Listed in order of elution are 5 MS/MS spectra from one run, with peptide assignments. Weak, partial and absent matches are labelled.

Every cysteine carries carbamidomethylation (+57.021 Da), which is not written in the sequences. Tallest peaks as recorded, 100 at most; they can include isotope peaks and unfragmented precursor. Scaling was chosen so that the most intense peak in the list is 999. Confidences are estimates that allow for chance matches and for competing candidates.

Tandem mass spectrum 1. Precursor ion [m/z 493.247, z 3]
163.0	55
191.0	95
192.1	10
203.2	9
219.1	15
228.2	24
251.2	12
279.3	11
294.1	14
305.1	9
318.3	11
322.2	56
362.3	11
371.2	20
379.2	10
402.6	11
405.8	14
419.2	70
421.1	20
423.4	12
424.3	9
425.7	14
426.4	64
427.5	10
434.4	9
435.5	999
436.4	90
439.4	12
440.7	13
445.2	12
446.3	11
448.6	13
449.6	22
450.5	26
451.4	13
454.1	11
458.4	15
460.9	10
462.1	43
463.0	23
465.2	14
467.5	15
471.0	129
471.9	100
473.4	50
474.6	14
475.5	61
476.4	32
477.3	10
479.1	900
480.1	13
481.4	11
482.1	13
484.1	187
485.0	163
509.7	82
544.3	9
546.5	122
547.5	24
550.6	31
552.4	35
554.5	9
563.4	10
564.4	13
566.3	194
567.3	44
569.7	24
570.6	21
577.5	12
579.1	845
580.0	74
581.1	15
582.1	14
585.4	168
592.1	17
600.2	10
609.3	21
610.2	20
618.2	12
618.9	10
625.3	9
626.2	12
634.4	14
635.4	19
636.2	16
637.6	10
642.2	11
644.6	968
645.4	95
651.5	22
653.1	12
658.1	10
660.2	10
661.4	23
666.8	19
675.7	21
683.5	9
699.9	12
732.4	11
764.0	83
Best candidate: unknown

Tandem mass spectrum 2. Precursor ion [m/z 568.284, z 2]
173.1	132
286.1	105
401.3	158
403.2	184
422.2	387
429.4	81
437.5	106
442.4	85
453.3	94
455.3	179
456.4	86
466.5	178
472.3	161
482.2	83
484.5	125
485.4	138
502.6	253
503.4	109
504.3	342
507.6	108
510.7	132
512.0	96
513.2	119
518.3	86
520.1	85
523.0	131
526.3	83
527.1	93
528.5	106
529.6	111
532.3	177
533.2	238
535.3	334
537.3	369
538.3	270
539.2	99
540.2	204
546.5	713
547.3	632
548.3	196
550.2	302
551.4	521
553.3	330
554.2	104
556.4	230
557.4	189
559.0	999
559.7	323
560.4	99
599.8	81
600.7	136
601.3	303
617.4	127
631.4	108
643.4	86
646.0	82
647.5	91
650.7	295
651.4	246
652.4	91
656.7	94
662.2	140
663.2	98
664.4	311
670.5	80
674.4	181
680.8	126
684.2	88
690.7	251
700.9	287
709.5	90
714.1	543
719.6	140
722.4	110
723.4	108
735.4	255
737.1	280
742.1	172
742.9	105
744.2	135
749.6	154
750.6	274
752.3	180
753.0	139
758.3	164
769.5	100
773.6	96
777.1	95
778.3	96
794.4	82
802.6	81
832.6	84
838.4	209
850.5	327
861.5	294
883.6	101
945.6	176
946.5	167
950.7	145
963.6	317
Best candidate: [Carbamyl]-ELDAELFQK
ID confidence: 90%
Chemical formula: C50H78N12O18
Theoretical neutral mass: 1134.5557 Da
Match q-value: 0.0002
Identified fragments:
173.1: b(1)
286.1: b(2)
401.3: b(3)
422.2: y(3)
472.3: b(4)
535.3: y(4)
559.0: precursor-H2O++
601.3: b(5)
664.4: y(5)
714.1: b(6)
735.4: y(6)
850.5: y(7)
861.5: b(7)
963.6: y(8)

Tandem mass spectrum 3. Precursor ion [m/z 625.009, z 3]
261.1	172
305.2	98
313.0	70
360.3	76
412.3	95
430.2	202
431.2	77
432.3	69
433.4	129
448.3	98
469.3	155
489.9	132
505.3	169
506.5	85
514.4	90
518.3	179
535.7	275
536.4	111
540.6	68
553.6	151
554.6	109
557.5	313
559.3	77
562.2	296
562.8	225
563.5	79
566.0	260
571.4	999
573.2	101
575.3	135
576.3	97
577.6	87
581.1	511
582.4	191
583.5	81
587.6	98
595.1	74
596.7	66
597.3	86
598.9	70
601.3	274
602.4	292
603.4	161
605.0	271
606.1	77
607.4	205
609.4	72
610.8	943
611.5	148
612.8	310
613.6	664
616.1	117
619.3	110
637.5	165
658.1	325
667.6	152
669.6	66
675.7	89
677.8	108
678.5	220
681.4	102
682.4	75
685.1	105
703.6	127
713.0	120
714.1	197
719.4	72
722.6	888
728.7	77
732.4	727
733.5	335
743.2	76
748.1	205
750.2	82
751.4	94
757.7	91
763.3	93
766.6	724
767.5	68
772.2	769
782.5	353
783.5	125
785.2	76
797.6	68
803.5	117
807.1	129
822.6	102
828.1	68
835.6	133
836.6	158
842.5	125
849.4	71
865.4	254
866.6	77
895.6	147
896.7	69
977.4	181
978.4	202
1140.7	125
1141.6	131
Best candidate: GGSEVEALRK[Carbamyl]ALNSLTGK
ID confidence: 90%
Chemical formula: C78H137N25O28
Theoretical neutral mass: 1872.0065 Da
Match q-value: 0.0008
Identified fragments:
305.2: y(3)
313.0: b(4)-H2O
430.2: b(5)
431.2: b(5) 13C
505.3: y(5)
535.7: b(10)++
557.5: b(16)+++
559.3: b(6)
566.0: y(10)++
571.4: b(11)++
601.3: y(6)-H2O
658.1: y(12)++
685.1: b(13)++
719.4: b(14)-H2O++
722.6: y(13)++
728.7: b(14)++
732.4: y(7)
733.5: y(7) 13C
743.2: b(8)
772.2: y(14)++
803.5: y(8)
835.6: b(16)++
836.6: y(15)++
1141.6: b(11)

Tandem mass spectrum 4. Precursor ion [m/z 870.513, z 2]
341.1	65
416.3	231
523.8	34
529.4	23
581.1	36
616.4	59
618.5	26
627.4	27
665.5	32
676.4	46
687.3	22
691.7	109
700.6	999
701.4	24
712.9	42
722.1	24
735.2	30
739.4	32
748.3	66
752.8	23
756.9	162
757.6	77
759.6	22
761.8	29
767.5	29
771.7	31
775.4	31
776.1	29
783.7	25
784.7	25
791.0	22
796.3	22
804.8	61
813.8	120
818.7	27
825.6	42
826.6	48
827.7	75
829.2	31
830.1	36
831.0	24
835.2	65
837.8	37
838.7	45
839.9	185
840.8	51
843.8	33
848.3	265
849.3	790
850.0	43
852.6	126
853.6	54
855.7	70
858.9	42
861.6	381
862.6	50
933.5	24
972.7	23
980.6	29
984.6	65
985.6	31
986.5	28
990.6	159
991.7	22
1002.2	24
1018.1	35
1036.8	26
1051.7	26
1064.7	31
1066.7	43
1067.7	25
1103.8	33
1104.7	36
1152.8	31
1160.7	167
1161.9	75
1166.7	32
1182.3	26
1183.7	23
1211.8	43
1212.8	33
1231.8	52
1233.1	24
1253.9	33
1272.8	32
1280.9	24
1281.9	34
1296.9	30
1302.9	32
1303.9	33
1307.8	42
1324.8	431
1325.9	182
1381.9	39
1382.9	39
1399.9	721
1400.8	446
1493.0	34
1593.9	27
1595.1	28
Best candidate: [Carbamyl]-AIIPAAGLGTRFLPATK
ID confidence: 85%
Chemical formula: C80H134N22O21
Theoretical neutral mass: 1739.0094 Da
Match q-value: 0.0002
Identified fragments:
416.3: y(4)
529.4: y(5)
676.4: y(6)
691.7: y(14)-H2O++
700.6: y(14)++
756.9: y(15)++
813.8: y(16)++
861.6: precursor-H2O++
933.5: y(8)
972.7: y(9)-H2O
990.6: y(9)
991.7: y(9) 13C
1064.7: b(11)
1103.8: y(10)
1160.7: y(11)
1211.8: b(12)
1212.8: b(12) 13C
1231.8: y(12)
1307.8: b(13)-NH3
1324.8: b(13)
1325.9: b(13) 13C
1381.9: y(14)-H2O
1399.9: y(14)
1400.8: y(14) 13C
1493.0: b(15)
1593.9: b(16)

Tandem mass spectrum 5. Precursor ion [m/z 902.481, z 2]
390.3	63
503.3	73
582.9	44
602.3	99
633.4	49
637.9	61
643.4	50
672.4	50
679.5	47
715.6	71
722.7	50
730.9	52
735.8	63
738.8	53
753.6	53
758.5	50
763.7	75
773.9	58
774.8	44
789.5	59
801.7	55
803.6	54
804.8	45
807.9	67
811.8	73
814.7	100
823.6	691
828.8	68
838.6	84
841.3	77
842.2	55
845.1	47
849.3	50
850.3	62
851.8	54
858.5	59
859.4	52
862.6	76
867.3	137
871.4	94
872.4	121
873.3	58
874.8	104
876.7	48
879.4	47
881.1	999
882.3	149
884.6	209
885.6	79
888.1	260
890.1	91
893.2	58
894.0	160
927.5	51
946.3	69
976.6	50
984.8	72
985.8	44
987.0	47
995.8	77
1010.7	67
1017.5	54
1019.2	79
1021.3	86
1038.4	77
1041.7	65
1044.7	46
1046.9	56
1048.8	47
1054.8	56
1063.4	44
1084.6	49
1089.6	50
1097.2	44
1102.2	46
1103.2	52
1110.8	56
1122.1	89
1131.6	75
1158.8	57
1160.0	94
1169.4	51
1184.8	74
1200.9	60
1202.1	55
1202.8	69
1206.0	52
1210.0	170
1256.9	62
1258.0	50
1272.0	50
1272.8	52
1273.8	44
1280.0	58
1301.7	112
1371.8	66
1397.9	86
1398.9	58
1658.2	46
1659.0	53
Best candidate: [Carbamyl]-DANFESLRLIVLGGEK
ID confidence: 80%
Identified fragments:
390.3: y(4)
503.3: y(5)
602.3: y(6) or b(5)-H2O
715.6: y(7)
814.7: y(15)-H2O++
823.6: y(15)++
976.6: b(8)
1089.6: b(9)
1202.8: b(10)
1301.7: b(11)
1397.9: b(12)-NH3
1398.9: b(12)-NH3 13C

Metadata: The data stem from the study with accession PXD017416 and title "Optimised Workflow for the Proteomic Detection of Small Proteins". The analysed material came from Bacillus subtilis subsp. subtilis str. 168. The sample: strain: 168 trp+; material: cells; extract: Lys-C digest; method: LTQ Orbitrap Elite, CID. The peptide ions were fragmented by CID. Low-resolution MS/MS; allow 0.5 m/z on fragment masses.